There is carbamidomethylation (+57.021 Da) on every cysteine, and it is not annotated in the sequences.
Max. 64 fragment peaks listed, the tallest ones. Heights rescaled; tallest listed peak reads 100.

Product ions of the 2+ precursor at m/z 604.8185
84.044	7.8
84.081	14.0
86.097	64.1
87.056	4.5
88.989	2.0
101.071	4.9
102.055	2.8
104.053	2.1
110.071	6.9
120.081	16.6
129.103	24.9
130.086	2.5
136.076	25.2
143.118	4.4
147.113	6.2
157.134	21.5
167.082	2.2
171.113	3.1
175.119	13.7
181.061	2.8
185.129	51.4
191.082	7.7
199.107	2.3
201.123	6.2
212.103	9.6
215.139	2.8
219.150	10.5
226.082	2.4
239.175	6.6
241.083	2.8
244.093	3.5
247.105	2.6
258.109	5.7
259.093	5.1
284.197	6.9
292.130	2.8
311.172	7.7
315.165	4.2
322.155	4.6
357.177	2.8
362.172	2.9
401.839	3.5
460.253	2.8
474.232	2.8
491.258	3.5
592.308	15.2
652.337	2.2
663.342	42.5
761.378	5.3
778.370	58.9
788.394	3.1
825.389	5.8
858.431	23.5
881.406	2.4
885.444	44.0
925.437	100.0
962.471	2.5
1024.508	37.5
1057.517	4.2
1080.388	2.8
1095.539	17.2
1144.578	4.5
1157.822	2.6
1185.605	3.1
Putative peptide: IAVFDATNTTR 99%
Mods: none
Chemical formula: C52H85N15O18
Precursor error: +2.3 ppm
Matched intensity: 60%
Bond coverage: 8 of 10
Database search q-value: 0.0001
From protein: Putative 6-phosphofructo-2-kinase/fructose-2,6-bisphosph at ase (G4VSL5)
Residues: 111-121
Species: Schistosoma mansoni
Residues whose order the peaks leave open: N8-T10
Assignments:
84.044	7.8 "?"
84.081	14.0 "?"
86.097	64.1 "imm. L/I"
87.056	4.5 "imm. N"
88.989	2.0 "?"
101.071	4.9 "?"
102.055	2.8 "?"
104.053	2.1 "?"
110.071	6.9 "?"
120.081	16.6 "imm. F"
129.103	24.9 "?"
130.086	2.5 "?"
136.076	25.2 "?"
143.118	4.4 "internal-AV-CO"
147.113	6.2 "?"
157.134	21.5 "a2"
167.082	2.2 "?"
171.113	3.1 "internal-AV"
175.119	13.7 "y1"
181.061	2.8 "?"
185.129	51.4 "b2"
191.082	7.7 "?"
199.107	2.3 "?"
201.123	6.2 "?"
212.103	9.6 "?"
215.139	2.8 "?"
219.150	10.5 "?"
226.082	2.4 "?"
239.175	6.6 "?"
241.083	2.8 "?"
244.093	3.5 "?"
247.105	2.6 "?"
258.109	5.7 "?"
259.093	5.1 "?"
284.197	6.9 "b3"
292.130	2.8 "?"
311.172	7.7 "?"
315.165	4.2 "?"
322.155	4.6 "?"
357.177	2.8 "?"
362.172	2.9 "internal-VFD"
401.839	3.5 "?"
460.253	2.8 "?"
474.232	2.8 "y4-NH3"
491.258	3.5 "y4"
592.308	15.2 "y5"
652.337	2.2 "?"
663.342	42.5 "y6"
761.378	5.3 "?"
778.370	58.9 "y7"
788.394	3.1 "?"
825.389	5.8 "?"
858.431	23.5 "?"
881.406	2.4 "?"
885.444	44.0 "?"
925.437	100.0 "y8"
962.471	2.5 "?"
1024.508	37.5 "y9"
1057.517	4.2 "?"
1080.388	2.8 "?"
1095.539	17.2 "y10"
1144.578	4.5 "?"
1157.822	2.6 "?"
1185.605	3.1 "?"

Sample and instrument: The sample was taken from Schistosoma mansoni. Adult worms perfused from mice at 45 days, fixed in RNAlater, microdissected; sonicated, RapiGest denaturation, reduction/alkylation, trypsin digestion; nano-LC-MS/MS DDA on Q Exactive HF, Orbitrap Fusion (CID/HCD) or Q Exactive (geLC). The sample: material: esophageal fragment; time: adult, 45 days after mouse infection. The peptides result from digestion with trypsin.